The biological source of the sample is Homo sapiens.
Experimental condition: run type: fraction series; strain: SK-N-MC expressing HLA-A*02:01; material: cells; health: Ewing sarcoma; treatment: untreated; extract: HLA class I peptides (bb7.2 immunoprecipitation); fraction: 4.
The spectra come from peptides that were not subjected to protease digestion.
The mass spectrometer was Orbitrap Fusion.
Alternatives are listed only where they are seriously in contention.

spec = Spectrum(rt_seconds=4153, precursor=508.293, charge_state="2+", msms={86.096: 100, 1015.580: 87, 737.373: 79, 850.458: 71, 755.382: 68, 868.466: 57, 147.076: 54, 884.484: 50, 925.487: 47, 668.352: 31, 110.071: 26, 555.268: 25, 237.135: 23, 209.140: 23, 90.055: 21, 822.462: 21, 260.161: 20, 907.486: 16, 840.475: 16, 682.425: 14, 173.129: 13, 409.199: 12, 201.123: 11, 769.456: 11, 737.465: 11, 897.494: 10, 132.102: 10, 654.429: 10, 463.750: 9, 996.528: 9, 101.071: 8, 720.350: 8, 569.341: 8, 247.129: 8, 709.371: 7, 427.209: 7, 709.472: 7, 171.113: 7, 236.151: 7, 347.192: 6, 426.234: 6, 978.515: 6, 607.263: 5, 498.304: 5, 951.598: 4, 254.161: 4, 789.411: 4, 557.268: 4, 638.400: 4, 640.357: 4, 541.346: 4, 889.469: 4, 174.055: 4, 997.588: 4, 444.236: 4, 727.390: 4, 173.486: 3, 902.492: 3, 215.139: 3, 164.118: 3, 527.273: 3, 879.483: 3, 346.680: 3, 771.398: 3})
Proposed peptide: ILRDALSDL
Match confidence: very strong
PTMs: none
Chemical formula: C44H78N12O15
Calculated mass: 1014.5710 Da
Bond coverage: 7 of 8
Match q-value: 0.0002
Protein: T-complex protein 1 subunit delta (CCT4, P50991)
Taxon: Homo sapiens
Observed mass: 1014.571 Da
Residues whose order the peaks leave open: R3-D4
Interpreted peaks: {"86.096": "imm. L/I", "132.102": "y1", "247.129": "y2", "498.304": "b4", "541.346": "a5", "569.341": "b5", "654.429": "a6", "682.425": "b6", "769.456": "b7", "771.398": "y7-H2O", "789.411": "y7", "884.484": "b8", "902.492": "y8", "1015.580": "p"}